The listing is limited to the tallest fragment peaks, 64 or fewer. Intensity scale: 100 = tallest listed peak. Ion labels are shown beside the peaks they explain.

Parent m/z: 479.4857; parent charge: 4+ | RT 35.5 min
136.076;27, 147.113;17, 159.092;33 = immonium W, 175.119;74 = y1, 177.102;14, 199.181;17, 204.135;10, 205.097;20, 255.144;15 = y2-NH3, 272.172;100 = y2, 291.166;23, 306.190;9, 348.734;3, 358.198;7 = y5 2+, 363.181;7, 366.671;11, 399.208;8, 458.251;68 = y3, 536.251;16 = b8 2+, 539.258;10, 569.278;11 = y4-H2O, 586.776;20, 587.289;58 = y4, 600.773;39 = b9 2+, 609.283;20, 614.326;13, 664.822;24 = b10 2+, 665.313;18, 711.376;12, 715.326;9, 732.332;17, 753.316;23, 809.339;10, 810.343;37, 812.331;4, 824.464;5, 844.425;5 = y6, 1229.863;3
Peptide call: QREWDREAEKEWPR
Confidence in the match: firm, 99%
Mods: none; Molecular formula: C83H123N27O26; Calculated monoisotopic mass: 1913.9133 Da; Share of listed intensity explained: 55%; Backbone bonds with an ion: 6 of 13; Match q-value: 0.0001; From protein: Zinc finger CCCH domain-containing protein 13 (Zc3h13, E9Q784); Residues: 1385-1398; Measured neutral mass: 1913.914 Da

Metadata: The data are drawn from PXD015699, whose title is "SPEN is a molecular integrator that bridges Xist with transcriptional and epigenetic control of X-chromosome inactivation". The analysed material came from Mus musculus. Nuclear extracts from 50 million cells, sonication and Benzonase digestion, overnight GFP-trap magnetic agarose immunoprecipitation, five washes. Peptides were produced with trypsin as the protease. Acquired on Q Exactive HF-X with HCD.